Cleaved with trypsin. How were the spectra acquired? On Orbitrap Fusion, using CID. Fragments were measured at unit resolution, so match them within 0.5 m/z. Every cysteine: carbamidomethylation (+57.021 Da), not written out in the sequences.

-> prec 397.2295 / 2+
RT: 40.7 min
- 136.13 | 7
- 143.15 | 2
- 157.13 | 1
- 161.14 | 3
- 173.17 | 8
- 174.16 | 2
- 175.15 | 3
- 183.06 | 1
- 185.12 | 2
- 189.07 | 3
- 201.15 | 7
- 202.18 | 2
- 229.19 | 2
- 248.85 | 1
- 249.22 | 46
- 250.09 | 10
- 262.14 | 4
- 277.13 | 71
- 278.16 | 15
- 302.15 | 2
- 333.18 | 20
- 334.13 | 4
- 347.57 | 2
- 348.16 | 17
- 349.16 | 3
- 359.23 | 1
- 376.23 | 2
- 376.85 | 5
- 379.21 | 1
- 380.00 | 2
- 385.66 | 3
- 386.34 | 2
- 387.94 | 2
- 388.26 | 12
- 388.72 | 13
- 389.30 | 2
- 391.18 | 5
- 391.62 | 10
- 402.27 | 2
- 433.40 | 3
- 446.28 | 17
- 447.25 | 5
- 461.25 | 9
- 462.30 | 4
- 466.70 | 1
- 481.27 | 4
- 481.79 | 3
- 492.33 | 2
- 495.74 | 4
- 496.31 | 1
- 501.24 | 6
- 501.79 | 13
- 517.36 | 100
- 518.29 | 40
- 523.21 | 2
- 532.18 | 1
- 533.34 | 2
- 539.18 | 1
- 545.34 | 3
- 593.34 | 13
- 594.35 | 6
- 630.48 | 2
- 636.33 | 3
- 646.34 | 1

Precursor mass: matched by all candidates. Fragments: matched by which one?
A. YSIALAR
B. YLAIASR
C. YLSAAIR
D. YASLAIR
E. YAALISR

Candidate B.

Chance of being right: 99%
Matched peaks: 175.15 is y1, 249.22 is a2, 262.14 is y2, 277.13 is b2, 333.18 is y3, 348.16 is b3, 388.26 is precursor-H2O++, 446.28 is y4, 447.25 is y4 isotope, 461.25 is b4, 462.30 is b4 isotope, 517.36 is y5, 518.29 is y5 isotope